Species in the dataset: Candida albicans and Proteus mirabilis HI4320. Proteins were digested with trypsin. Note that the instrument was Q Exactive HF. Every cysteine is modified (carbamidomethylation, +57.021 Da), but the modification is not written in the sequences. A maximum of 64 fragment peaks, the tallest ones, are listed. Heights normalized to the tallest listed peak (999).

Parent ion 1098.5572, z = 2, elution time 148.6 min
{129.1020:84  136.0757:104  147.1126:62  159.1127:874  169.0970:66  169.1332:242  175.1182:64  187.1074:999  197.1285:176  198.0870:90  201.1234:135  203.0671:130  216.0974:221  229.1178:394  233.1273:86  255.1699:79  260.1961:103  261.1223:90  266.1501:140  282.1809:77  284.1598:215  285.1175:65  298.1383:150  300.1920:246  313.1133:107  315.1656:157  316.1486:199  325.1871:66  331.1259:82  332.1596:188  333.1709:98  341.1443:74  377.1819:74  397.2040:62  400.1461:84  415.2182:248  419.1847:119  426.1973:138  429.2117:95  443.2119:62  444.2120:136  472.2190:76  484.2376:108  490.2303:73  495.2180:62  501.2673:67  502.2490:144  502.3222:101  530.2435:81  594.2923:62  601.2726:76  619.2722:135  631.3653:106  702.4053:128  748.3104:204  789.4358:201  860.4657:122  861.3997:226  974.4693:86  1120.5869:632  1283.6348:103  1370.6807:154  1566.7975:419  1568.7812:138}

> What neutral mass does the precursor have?
2195.100 Da; that is (m/z − 1.00728) times 2.

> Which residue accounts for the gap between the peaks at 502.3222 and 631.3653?
The two peaks differ by 129.0431; this matches glutamate (E), residue mass 129.0426.

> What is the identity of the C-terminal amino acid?
K, lysine.

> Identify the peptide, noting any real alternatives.
SVLDSQPVSYPYASAEELLK (very high)

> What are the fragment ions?
y1-18 129.1020; imm. Y 136.0757; y1 147.1126; a2 159.1127; b2-18 169.0970; int PV-28 169.1332; b2 187.1074; int PV 197.1285; int SQ-18 198.0870; int LD-28 201.1234; int DS 203.0671; int SQ 216.0974; int LD 229.1178; int YP-28 233.1273; y2 260.1961; int YP 261.1223; int PVS-18 266.1501; b3-18 282.1809; int PVS 284.1598; int LDS-18 298.1383; b3 300.1920; int DSQ-18 313.1133; int LDS 316.1486; int QPV 325.1871; int DSQ 331.1259; int PYA 332.1596; b4-18 397.2040; b4 415.2182; int AEEL 443.2119; b5-18 484.2376; int PYASA 490.2303; b5 502.2490; y4 502.3222; int PYASAE 619.2722; y5 631.3653; y6 702.4053; y7 789.4358; y8 860.4657; y10 1120.5869; y12 1370.6807; y14 1566.7975